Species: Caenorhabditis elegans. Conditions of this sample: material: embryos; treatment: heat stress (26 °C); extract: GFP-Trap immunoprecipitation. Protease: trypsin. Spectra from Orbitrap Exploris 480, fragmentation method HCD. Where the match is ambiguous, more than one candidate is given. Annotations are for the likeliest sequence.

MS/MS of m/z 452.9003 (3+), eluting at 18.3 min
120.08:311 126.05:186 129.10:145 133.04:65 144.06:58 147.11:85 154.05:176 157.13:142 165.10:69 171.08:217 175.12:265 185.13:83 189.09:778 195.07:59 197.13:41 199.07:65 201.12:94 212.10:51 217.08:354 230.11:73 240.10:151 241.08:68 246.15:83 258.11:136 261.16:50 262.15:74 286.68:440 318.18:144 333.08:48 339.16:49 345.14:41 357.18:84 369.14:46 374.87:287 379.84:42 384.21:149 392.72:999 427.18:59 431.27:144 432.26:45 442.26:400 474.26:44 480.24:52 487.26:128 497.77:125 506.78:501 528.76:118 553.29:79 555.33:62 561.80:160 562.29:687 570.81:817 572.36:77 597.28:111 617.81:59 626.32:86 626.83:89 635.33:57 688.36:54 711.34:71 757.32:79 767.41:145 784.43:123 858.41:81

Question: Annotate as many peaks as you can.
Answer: 175.12: y1 +R, 572.36: y4 +QLR, 286.68: y4 2+, 784.43: y6 +PD, 392.72: y6 2+, 442.26: y7 2+ +V, 506.78: y8 2+ +E, 570.81: y9 2+ +Q, 635.33: y10 2+ +E, 217.08: b2 +SE, 345.14: b3 +Q, 555.33: y4-NH3, 767.41: y6-NH3, 384.21: y6-NH3 2+, 497.77: y8-H2O 2+, 561.80: y9-H2O 2+, 562.29: y9-NH3 2+, 626.32: y10-H2O 2+, 199.07: b2-H2O, 189.09: a2, 197.13: int(VP), 230.11: int(EQ-CO), 240.10: int(EQ-H2O), 258.11: int(EQ), 339.16: int(QEV-H2O), 357.18: int(QEV), 626.83: y10-H2O 2+ isotope

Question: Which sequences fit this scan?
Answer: {"SEQEVPDQLRR": "99%"}

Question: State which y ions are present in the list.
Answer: y1, y4, y6, y7, y8, y9 and y10.

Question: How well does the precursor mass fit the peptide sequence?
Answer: The m/z should be 452.9004 in theory, so the error is -0.2 ppm.